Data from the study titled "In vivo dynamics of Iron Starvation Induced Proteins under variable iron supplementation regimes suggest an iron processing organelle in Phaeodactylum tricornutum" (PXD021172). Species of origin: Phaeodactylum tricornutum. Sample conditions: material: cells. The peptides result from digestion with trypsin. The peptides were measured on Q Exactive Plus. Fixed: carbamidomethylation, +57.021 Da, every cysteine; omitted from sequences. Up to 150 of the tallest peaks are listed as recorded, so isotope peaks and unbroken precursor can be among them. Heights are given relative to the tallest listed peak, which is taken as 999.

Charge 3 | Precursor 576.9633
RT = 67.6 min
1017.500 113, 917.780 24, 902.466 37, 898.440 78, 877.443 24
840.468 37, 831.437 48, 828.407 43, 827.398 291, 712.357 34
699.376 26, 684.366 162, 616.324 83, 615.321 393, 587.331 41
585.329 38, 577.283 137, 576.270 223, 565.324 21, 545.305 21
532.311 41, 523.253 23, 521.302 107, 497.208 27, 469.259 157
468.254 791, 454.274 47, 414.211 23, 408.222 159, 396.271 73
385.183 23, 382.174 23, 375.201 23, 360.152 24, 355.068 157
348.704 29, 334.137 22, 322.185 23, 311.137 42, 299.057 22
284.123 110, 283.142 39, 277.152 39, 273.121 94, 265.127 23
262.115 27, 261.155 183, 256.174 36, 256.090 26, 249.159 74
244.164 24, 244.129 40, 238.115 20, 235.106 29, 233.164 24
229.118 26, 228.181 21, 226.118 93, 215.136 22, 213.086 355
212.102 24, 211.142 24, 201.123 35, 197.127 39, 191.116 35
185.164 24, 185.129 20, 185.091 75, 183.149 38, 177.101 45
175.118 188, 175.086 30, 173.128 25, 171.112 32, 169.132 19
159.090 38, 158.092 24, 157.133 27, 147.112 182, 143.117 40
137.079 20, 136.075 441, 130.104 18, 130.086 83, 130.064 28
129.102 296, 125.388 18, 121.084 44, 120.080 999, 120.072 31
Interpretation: RVPDFPDAFYLFNK
How sure: 99%
Close rivals: none
Mods: none
Chemical formula: C84H117N19O21
Calculated mass: 1727.8671 Da
Explained intensity: 74%
Backbone bonds with an ion: 11 of 13
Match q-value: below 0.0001
Organism: Phaeodactylum tricornutum
Residues whose order the peaks leave open: R1-V2, P3-D4
Explained peaks: 120.080 is b2-NH3 2+, 129.102 is y1-H2O, 130.086 is y1-NH3, 130.104 is y1-H2O 13C, 136.075 is Y immonium, 137.079 is Y immonium 13C, 147.112 is y1, 169.132 is int. VP-CO, 185.091 is int. PD-CO, 197.127 is int. VP, 213.086 is int. PD, 226.118 is b4-NH3 2+, 228.181 is a2, 244.129 is y2-NH3, 249.159 is int. YL-CO, 256.174 is b2, 261.155 is y2, 262.115 is int. FN, 277.152 is int. YL, 283.142 is int. FY-CO, 284.123 is int. PDA, 311.137 is int. FY, 334.137 is int. DAF, 360.152 is int. PDF, 375.201 is int. LFN, 382.174 is int. AFY, 408.222 is y3, 414.211 is b7 2+, 468.254 is b4, 469.259 is b4 13C, 521.302 is y4, 523.253 is b9 2+, 587.331 is a5, 615.321 is b5, 616.324 is b5 13C, 684.366 is y5, 827.398 is b7, 828.407 is b7 13C, 831.437 is y6, 898.440 is b8, 902.466 is y7, 1017.500 is y8